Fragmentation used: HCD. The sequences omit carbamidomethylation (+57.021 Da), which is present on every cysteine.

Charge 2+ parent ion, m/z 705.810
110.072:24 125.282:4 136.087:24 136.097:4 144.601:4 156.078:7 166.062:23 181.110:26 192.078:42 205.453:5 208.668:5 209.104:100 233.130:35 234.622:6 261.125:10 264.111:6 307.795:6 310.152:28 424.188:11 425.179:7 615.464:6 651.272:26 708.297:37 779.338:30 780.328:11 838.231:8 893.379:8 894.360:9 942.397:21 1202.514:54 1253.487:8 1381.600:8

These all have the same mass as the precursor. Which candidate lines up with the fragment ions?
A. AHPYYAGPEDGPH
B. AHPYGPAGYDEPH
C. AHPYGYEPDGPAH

Candidate A. Matched b and y ions per candidate: 9 for A, 4 for B and 4 for C.

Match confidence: 0.99
Fragment annotation:
mz,ion
110.07,H immonium
156.08,y1
181.11,a2
209.10,b2
233.13,internal-PY-CO
261.13,internal-PY
310.15,y3
424.19,internal-PYY
425.18,y4
651.27,y6
708.30,y7
779.34,y8
942.40,y9
1202.51,y11